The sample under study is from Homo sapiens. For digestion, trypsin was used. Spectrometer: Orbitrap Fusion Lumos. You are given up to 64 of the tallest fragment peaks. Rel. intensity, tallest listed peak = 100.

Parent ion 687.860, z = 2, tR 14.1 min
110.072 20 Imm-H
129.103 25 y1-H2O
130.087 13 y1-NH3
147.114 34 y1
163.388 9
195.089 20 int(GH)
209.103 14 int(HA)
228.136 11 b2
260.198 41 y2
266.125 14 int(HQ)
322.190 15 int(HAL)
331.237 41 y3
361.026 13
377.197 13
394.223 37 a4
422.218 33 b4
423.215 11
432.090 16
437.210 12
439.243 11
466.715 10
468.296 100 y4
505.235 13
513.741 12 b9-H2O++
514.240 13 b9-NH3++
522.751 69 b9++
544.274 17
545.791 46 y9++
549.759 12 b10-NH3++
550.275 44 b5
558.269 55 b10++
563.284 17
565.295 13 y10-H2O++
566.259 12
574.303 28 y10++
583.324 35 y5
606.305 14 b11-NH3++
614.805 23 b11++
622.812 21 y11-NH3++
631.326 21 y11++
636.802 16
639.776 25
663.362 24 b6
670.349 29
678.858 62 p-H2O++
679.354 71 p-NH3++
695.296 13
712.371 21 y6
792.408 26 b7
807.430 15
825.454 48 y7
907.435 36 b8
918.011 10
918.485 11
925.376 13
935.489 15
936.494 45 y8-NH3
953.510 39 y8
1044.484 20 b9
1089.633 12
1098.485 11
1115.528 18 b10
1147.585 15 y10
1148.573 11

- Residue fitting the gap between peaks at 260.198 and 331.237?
  The gap equals 71.039 and corresponds to alanine (A), which has a residue mass of 71.037.

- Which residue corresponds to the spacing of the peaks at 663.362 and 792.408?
  Observed 129.046, residue mass 129.043, matched to glutamate (E).

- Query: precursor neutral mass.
  1373.705 Da, from (m/z − 1.00728) × 2.

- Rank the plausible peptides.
  LNGHQLEN(deam)HALK
How sure: confident

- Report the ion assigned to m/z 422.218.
  The identity of the m/z 422.218 peak is b4: the first 4 residues (LNGH), charge 1+.

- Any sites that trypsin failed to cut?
  No, none.

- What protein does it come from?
  Insulin-like growth factor 2 mRNA-binding protein 1 (IGF2BP1, Q9NZI8), residues 139 to 150.